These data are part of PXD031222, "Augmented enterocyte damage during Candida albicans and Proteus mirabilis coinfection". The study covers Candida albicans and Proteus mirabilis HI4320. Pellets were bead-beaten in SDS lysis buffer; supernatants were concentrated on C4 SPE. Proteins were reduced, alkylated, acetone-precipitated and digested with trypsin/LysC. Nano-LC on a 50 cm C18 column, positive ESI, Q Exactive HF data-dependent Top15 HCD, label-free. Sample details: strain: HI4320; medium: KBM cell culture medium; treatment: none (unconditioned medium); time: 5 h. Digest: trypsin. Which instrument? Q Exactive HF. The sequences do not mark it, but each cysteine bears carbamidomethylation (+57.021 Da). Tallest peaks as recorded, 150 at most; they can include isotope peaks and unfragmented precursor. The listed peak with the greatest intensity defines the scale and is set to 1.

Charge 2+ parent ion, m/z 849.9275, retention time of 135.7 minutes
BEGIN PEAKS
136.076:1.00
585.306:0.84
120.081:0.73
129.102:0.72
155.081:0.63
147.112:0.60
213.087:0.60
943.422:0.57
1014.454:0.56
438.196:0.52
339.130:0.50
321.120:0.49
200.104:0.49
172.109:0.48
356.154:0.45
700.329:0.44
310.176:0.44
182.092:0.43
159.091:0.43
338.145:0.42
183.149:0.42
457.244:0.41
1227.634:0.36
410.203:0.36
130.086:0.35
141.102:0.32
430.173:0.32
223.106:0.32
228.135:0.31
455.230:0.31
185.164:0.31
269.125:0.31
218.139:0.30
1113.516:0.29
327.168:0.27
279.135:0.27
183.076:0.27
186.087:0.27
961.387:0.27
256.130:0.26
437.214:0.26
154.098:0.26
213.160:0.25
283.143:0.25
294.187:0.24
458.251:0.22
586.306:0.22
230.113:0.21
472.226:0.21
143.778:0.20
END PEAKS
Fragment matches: y1 at 147.112 | y2 at 310.176 | y3 at 457.244 | y5 at 585.306 | y6 at 700.329 | y8 at 943.422 | y8^2 at 472.226 | y9 at 1014.454 | y10 at 1113.516 | b2 at 200.104 | y1-H2O at 129.102 | y1-NH3 at 130.086 | b2-H2O at 182.092 | b2-NH3 at 183.076 | b3-H2O at 269.125 | b4-H2O at 356.154 | b5-H2O at 455.230 | a2 at 172.109 | internal VI-CO at 185.164 | internal VI at 213.160 | internal VAG at 228.135 | internal AGWD at 430.173 | Imm-F at 120.081 | Imm-Y at 136.076 | Imm-W at 159.091 | y3 isotope at 458.251 | y5 isotope at 586.306
Leading candidate: QASSVIVAGWDGAFYK
Est. probability: 0.99
Formula: C79H115N19O23
Precursor error: -0.5 ppm
Matched intensity: 60%
Bonds covered: 9 of 15
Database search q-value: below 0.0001
Neutral mass: 1697.840 Da
Residues whose order the peaks leave open: Q1-A2, S3-I6, G9-W10, G12-A13